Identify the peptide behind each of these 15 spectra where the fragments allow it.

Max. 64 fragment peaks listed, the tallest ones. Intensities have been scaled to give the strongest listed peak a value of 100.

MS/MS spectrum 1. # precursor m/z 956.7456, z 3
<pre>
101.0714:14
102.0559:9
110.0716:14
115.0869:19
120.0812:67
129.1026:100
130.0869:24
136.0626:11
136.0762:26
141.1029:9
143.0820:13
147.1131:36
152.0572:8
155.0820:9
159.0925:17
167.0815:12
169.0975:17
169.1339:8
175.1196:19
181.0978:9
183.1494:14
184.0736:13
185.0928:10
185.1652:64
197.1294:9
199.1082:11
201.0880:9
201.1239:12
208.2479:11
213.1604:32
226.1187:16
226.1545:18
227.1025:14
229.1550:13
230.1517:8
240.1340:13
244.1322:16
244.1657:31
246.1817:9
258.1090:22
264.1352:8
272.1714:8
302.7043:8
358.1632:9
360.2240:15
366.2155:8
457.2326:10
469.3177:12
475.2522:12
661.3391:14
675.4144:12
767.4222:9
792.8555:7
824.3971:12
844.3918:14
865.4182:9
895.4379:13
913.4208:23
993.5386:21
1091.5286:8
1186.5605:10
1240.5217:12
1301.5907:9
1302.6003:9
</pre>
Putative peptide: AADFPRADS[Phospho]PDDTKDYQAYWDNVK - 98%
What each peak is: 147.1131 [y1]; 246.1817 [y2]; 360.2240 [y3]; 475.2522 [y4]; 661.3391 [y5]; 824.3971 [y6]; 895.4379 [y7]; 1186.5605 [y9]; 1301.5907 [y10]; 143.0820 [b2]; 258.1090 [b3]; 844.3918 [b8]; 129.1026 [y1-H2O]; 130.0869 [y1-NH3]; 229.1550 [y2-NH3]; 913.4208 [b9-H3PO4]; 1240.5217 [b12-H3PO4]; 792.8555 [b15-H3PO4²⁺]; 115.0869 [a2]; 101.0714 [immonium Q]; 120.0812 [immonium F]; 136.0762 [immonium Y]; 159.0925 [immonium W]; 1302.6003 [y10+i]

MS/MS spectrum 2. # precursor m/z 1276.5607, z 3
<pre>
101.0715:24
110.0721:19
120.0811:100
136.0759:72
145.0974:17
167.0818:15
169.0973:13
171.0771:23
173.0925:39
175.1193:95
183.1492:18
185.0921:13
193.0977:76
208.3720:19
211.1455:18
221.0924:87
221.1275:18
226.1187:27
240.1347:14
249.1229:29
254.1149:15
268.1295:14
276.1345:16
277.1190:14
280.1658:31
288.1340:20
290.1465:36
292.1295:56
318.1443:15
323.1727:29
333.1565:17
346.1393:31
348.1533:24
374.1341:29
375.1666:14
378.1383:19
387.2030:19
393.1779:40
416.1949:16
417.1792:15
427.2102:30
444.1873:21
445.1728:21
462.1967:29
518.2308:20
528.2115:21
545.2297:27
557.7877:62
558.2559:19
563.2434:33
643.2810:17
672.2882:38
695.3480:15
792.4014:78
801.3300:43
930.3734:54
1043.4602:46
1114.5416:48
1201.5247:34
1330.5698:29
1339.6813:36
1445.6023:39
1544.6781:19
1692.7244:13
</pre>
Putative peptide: unknown

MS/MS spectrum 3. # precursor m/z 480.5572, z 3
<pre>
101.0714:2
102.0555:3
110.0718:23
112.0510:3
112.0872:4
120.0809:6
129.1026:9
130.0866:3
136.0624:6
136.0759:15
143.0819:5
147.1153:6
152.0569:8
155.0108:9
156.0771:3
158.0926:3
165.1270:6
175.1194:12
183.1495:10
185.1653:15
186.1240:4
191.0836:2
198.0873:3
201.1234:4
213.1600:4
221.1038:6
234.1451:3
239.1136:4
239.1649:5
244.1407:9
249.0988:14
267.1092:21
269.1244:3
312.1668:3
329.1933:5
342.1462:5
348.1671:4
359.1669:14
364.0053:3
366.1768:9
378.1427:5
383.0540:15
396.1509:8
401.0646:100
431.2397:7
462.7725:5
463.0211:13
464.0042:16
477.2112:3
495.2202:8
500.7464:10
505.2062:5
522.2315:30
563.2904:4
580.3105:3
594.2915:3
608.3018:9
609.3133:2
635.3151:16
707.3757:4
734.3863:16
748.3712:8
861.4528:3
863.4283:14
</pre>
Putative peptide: IVEHEVIYDS[Phospho]R - 99%
What each peak is: 175.1194 [y1]; 213.1600 [b2]; 608.3018 [b5]; 707.3757 [b6]; 158.0926 [y1-NH3]; 244.1407 [y2-H3PO4]; 359.1669 [y3-H3PO4]; 522.2315 [y4-H3PO4]; 635.3151 [y5-H3PO4]; 734.3863 [y6-H3PO4]; 863.4283 [y7-H3PO4]; 500.7464 [y8-H3PO4²⁺]; 185.1653 [a2]; 580.3105 [a5]; 348.1671 [internal VEH-H2O]; 366.1768 [internal VEH]; 378.1427 [internal EHE-H2O]; 396.1509 [internal EHE]; 495.2202 [internal VEHE]; 102.0555 [immonium E]; 110.0718 [immonium H]; 112.0872 [immonium R-NH3]; 136.0759 [immonium Y]; 609.3133 [b5+i]

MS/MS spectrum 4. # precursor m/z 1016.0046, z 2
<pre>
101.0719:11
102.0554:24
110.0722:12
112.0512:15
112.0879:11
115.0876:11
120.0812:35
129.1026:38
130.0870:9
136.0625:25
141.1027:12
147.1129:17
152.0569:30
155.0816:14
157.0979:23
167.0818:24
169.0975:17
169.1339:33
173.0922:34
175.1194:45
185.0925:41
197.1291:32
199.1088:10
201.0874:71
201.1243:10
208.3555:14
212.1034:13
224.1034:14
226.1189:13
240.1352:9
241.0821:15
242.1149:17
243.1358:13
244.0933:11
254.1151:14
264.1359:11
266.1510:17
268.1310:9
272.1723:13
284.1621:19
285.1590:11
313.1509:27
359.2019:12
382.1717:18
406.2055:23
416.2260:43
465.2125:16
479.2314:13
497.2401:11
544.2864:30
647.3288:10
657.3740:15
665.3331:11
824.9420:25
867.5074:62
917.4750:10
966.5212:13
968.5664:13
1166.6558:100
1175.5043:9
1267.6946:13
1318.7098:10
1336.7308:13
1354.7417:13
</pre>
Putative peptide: unknown

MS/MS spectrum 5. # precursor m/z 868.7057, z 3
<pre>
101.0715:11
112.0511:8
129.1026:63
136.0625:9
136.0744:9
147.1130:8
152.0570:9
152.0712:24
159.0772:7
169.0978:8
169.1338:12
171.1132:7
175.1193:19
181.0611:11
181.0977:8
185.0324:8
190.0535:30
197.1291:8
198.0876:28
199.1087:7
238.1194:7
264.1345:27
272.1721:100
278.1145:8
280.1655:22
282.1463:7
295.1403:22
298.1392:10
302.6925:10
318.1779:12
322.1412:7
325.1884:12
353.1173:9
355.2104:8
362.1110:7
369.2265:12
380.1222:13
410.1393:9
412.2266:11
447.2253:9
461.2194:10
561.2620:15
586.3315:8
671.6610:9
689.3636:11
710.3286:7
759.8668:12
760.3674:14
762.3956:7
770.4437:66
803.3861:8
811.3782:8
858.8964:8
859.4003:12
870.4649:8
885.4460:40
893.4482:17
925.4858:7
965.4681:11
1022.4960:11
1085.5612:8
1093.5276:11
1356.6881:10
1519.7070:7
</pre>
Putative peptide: S[Phospho]QPTT[Phospho]PVQSPAEQAEGFKNEGNK - 75% or S[Phospho]QPT[Phospho]TPVQSPAEQAEGFKNEGNK - 15% or S[Phospho]QPTTPVQS[Phospho]PAEQAEGFKNEGNK - 5%
Localization is not certain.
What each peak is for the first candidate: 147.1130 [y1]; 318.1779 [y3]; 447.2253 [y4]; 561.2620 [y5]; 689.3636 [y6]; 893.4482 [y8]; 1022.4960 [y9]; 1093.5276 [y10]; 759.8668 [y14²⁺]; 803.3861 [y15²⁺]; 965.4681 [y18²⁺]; 129.1026 [y1-H2O]; 858.8964 [y16-NH3²⁺]; 198.0876 [b2-H3PO4]; 295.1403 [b3-H3PO4]; 101.0715 [immonium Q]; 760.3674 [y14²⁺+i]; 859.4003 [y16-NH3²⁺+i]

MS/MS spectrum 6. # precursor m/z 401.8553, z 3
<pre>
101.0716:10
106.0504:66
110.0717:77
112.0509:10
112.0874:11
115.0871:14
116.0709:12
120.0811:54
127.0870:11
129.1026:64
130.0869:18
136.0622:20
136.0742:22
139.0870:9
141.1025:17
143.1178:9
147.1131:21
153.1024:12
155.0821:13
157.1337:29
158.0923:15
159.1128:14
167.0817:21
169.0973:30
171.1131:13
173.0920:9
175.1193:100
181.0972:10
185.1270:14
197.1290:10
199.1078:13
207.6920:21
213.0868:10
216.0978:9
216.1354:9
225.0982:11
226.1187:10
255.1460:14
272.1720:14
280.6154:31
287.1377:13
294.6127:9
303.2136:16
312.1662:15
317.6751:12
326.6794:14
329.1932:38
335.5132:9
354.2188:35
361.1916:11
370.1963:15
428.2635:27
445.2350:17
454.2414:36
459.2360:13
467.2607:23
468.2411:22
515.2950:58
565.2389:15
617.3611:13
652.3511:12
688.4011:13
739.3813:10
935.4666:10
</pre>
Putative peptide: T[Phospho]PSVSHSVGPR - 70% or TPS[Phospho]VSHSVGPR - 30%
Localization is not certain.
What each peak is for the first candidate: 175.1193 [y1]; 272.1720 [y2]; 329.1932 [y3]; 428.2635 [y4]; 515.2950 [y5]; 652.3511 [y6]; 326.6794 [y6²⁺]; 739.3813 [y7]; 370.1963 [y7²⁺]; 158.0923 [y1-NH3]; 255.1460 [y2-NH3]; 312.1662 [y3-NH3]; 317.6751 [y6-H2O²⁺]; 361.1916 [y7-H2O²⁺]; 181.0972 [b2-H3PO4]; 110.0717 [immonium H]; 112.0874 [immonium R-NH3]

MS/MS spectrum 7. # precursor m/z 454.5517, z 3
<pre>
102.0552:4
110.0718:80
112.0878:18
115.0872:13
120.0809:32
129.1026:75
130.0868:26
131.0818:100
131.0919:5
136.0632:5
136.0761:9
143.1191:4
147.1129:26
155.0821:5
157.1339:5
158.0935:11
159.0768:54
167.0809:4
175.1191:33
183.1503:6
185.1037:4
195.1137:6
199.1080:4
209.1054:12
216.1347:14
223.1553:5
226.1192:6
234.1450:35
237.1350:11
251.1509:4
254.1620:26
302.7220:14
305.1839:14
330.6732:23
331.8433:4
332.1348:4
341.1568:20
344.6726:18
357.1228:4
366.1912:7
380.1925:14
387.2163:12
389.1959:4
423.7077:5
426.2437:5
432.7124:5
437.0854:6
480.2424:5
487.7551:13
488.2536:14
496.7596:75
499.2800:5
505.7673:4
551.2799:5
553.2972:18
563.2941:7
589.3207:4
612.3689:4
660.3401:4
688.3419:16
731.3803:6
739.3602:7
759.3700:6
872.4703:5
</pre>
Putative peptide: SALPRPMS[Phospho]HASK - 99%
What each peak is: 147.1129 [y1]; 234.1450 [y2]; 305.1839 [y3]; 159.0768 [b2]; 129.1026 [y1-H2O]; 130.0868 [y1-NH3]; 216.1347 [y2-H2O]; 739.3602 [y7-H3PO4]; 496.7596 [y9-H3PO4²⁺]; 553.2972 [y10-H3PO4²⁺]; 254.1620 [b5-H2O²⁺]; 480.2424 [b9-H3PO4²⁺]; 131.0818 [a2]; 209.1054 [internal HA]; 110.0718 [immonium H]; 112.0878 [immonium R-NH3]; 131.0919 [y1-NH3+i]

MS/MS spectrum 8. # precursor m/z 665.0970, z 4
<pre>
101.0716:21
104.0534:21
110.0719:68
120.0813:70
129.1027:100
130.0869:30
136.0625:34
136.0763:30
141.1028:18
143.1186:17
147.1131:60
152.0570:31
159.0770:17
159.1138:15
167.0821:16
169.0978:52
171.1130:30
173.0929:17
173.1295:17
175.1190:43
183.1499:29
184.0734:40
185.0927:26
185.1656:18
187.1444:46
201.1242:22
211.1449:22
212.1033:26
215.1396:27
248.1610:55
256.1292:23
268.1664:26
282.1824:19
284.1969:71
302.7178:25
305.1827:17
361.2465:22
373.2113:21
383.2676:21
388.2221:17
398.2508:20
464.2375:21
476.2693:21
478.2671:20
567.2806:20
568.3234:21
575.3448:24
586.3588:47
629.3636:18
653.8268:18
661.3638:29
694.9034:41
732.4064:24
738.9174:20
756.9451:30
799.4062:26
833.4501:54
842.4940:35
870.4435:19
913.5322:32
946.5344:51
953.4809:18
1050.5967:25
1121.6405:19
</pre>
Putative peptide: RIQS[Phospho]TSSGATLSPAVAHAGPVIDITK - 40% or RIQSTS[Phospho]SGATLSPAVAHAGPVIDITK - 25% or RIQSTSS[Phospho]GATLSPAVAHAGPVIDITK - 20% or RIQST[Phospho]SSGATLSPAVAHAGPVIDITK - 15%
Localization is not certain.
What each peak is for the first candidate: 147.1131 [y1]; 248.1610 [y2]; 361.2465 [y3]; 476.2693 [y4]; 842.4940 [y8]; 913.5322 [y9]; 1050.5967 [y10]; 1121.6405 [y11]; 694.9034 [y14²⁺]; 398.2508 [b3]; 129.1027 [y1-H2O]; 130.0869 [y1-NH3]; 568.3234 [b5-H3PO4]; 799.4062 [b8-H3PO4]; 870.4435 [b9-H3PO4]; 256.1292 [internal SPA]; 268.1664 [internal PAV]; 373.2113 [internal ATLS]; 101.0716 [immonium Q]; 110.0719 [immonium H]

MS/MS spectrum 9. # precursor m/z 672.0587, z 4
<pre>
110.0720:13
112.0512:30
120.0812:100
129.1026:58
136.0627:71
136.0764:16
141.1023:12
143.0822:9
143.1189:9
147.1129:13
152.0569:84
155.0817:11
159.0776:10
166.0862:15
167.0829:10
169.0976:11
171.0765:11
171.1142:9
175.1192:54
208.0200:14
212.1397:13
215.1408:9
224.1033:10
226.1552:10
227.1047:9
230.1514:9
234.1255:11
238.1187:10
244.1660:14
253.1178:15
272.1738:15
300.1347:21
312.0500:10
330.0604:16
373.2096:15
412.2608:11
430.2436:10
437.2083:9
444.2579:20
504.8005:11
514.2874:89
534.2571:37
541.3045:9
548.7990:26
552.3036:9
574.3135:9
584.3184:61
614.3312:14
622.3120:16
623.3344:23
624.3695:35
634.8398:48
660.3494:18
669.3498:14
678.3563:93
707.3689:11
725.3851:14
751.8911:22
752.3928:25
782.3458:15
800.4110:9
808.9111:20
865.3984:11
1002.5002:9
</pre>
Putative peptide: no peptide assigned

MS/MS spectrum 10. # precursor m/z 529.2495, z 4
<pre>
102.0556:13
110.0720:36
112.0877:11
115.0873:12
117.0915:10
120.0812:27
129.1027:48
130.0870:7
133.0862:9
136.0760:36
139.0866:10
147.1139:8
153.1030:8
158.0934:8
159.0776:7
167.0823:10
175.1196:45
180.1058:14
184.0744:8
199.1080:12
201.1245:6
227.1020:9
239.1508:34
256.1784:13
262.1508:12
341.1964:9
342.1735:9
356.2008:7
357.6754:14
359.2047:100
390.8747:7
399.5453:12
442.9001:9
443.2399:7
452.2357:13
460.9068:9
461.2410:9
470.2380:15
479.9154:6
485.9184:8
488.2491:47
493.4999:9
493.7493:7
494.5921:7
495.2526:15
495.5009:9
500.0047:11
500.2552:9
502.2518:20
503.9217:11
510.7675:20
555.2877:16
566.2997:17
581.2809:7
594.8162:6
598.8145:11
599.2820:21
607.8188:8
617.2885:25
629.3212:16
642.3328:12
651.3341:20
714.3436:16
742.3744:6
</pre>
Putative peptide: unassigned

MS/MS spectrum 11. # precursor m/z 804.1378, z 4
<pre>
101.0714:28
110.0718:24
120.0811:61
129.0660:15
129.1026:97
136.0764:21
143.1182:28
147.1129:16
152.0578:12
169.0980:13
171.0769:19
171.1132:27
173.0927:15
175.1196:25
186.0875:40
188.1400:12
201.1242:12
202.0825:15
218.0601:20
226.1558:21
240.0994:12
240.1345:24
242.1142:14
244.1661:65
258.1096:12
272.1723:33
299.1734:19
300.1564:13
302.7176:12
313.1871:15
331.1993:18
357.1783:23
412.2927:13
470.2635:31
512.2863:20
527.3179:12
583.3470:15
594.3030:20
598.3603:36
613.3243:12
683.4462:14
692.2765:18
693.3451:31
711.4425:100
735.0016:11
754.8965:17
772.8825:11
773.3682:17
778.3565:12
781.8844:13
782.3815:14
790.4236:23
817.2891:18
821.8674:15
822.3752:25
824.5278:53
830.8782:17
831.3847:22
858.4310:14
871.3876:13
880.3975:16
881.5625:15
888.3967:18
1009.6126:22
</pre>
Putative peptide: unknown

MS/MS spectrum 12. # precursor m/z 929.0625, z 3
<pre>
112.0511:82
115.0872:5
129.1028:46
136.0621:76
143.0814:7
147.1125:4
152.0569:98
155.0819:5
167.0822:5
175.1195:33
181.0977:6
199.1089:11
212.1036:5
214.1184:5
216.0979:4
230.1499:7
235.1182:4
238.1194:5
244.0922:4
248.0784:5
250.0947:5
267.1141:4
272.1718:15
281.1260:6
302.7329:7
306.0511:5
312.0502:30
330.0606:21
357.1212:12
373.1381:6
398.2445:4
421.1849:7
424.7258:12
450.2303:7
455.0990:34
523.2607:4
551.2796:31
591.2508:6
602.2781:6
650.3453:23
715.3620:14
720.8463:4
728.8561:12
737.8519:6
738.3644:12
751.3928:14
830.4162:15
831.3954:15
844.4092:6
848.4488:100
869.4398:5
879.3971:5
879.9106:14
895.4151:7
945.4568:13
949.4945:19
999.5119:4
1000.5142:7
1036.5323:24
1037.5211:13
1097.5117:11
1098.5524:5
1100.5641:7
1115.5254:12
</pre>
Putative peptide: TKDGAEIETST[Phospho]PGGS[Phospho]GTSTPTVTSSTR - 40% or TKDGAEIETS[Phospho]TPGGS[Phospho]GTSTPTVTSSTR - 25% or TKDGAEIETST[Phospho]PGGSGT[Phospho]STPTVTSSTR - 15% or TKDGAEIETS[Phospho]TPGGSGT[Phospho]STPTVTSSTR - 10%
Localization is not certain.
What each peak is for the first candidate: 175.1195 [y1]; 450.2303 [y4]; 551.2796 [y5]; 650.3453 [y6]; 751.3928 [y7]; 848.4488 [y8]; 424.7258 [y8²⁺]; 949.4945 [y9]; 1036.5323 [y10]; 230.1499 [b2]; 602.2781 [b6]; 715.3620 [b7]; 844.4092 [b8]; 945.4568 [b9]; 737.8519 [y16-H3PO4²⁺]; 1115.5254 [b11-H3PO4]; 212.1036 [internal PGG]; 244.0922 [internal DGA]; 373.1381 [internal DGAE]; 1037.5211 [y10+i]

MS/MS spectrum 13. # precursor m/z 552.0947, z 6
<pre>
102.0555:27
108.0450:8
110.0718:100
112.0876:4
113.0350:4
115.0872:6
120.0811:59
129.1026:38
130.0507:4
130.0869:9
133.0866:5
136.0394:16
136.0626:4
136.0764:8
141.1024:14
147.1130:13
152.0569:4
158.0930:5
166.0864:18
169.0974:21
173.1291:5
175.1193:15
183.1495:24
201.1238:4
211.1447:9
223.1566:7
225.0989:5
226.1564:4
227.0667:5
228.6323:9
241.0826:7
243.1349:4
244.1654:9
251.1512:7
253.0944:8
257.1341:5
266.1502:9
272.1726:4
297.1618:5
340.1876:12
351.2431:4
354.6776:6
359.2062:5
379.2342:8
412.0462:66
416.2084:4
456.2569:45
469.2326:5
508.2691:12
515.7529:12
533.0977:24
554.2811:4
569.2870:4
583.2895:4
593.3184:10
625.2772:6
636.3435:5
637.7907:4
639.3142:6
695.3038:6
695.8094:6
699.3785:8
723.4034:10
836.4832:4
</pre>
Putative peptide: unassigned

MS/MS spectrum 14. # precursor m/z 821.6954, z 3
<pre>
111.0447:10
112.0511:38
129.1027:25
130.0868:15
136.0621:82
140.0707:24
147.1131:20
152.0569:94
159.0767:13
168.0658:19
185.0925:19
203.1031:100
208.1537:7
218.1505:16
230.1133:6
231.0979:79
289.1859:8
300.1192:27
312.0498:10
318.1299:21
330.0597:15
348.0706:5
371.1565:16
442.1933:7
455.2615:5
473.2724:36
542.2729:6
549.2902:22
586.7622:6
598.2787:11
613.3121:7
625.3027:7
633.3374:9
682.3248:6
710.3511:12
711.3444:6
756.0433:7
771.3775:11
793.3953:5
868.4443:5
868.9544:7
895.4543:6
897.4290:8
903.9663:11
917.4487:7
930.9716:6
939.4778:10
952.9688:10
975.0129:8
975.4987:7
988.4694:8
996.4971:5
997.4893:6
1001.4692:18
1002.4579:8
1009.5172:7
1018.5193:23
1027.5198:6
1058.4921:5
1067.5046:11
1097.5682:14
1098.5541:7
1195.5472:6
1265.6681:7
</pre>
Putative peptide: unassigned

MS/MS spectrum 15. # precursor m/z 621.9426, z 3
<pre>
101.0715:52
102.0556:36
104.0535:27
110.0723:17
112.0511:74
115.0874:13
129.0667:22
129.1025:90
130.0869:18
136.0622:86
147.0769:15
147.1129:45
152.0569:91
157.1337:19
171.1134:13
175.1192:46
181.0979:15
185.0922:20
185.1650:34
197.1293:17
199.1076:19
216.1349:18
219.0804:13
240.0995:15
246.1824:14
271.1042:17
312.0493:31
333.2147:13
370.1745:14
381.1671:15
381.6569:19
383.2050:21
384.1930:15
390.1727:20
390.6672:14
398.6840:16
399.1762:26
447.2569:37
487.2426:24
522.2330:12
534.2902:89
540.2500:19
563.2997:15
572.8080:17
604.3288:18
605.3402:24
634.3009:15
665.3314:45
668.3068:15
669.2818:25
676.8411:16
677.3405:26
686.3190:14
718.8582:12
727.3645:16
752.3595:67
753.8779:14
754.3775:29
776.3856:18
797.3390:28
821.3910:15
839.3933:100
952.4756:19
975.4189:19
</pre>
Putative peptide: QGS[Phospho]KSSEQLSSMSGGSVK - 45% or QGSKS[Phospho]SEQLSSMSGGSVK - 30% or QGSKSS[Phospho]EQLSSMSGGSVK - 25%
Localization is not certain.
What each peak is for the first candidate: 147.1129 [y1]; 246.1824 [y2]; 333.2147 [y3]; 447.2569 [y5]; 534.2902 [y6]; 665.3314 [y7]; 752.3595 [y8]; 839.3933 [y9]; 952.4756 [y10]; 129.1025 [y1-H2O]; 130.0869 [y1-NH3]; 821.3910 [y9-H2O]; 383.2050 [b4-H3PO4]; 686.3190 [b7-H3PO4]; 101.0715 [a1]; 102.0556 [immonium E]; 104.0535 [immonium M]

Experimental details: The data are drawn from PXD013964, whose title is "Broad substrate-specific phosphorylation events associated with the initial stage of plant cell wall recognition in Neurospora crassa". Sample organism: Neurospora crassa. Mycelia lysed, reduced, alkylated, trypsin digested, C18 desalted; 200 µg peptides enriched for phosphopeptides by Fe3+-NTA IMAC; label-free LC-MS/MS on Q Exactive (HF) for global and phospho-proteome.